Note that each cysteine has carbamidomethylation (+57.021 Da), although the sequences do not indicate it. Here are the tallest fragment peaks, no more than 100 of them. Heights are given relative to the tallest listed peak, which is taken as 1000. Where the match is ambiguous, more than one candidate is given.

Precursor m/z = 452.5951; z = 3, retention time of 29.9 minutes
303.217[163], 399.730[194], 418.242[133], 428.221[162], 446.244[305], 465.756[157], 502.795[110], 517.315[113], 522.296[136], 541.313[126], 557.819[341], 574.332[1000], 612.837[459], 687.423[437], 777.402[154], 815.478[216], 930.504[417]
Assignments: {"303.22": "y2 +RK", "418.24": "y3 +D", "517.32": "y4 +V", "574.33": "y5 +G", "687.42": "y6 +L", "815.48": "y7 +Q", "930.50": "y8 +D", "465.76": "y8++", "522.30": "y9++ +L", "557.82": "y10++ +A", "399.73": "y7-NH3++", "612.84": "y11-H2O++"}
Peptide: IQALDQLGVDRK, secure
PTMs: none | Theoretical neutral mass: 1354.7569 Da | Bonds covered: 9 of 11 | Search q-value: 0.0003 | Residues whose order the peaks leave open: I1-Q2, R11-K12

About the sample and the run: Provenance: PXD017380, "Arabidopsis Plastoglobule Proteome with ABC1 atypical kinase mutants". Source organism: Arabidopsis thaliana. Sample details: strain: Col-0; time: 2.5 weeks growth; medium: soil, 16 hour photoperiod. Protein cleavage by trypsin. Analysis was carried out on Q Exactive.